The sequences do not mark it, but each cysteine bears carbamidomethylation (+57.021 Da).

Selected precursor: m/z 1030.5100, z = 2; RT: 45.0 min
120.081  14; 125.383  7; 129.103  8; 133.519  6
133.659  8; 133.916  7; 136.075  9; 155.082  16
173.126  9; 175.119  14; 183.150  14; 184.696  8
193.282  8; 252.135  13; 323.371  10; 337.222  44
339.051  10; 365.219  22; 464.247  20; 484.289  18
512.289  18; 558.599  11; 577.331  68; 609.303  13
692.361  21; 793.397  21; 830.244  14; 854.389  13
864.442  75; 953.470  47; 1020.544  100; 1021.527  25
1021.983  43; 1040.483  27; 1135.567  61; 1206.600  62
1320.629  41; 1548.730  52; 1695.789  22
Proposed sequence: PGPLFNNNADGVATDITSTR [99%]
Precursor error: +4.1 ppm
Cleavages seen: 14 of 19
Precursor neutral mass: 2059.005 Da
Residues whose order the peaks leave open: P1-G2, G11-V12, T17-T19
Interpreted peaks: 120.081 (Imm-F); 155.082 (b2); 175.119 (y1); 252.135 (b3); 337.222 (a4); 365.219 (b4); 464.247 (y4); 484.289 (a5); 512.289 (b5); 577.331 (y5); 609.303 (b6-NH3); 692.361 (y6); 793.397 (y7); 864.442 (y8); 953.470 (y18++); 1020.544 (y10); 1021.983 (p-NH3++); 1040.483 (b10); 1135.567 (y11); 1206.600 (y12); 1320.629 (y13); 1548.730 (y15); 1695.789 (y16)

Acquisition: Sample: Homo sapiens. The spectra were recorded with HCD fragmentation.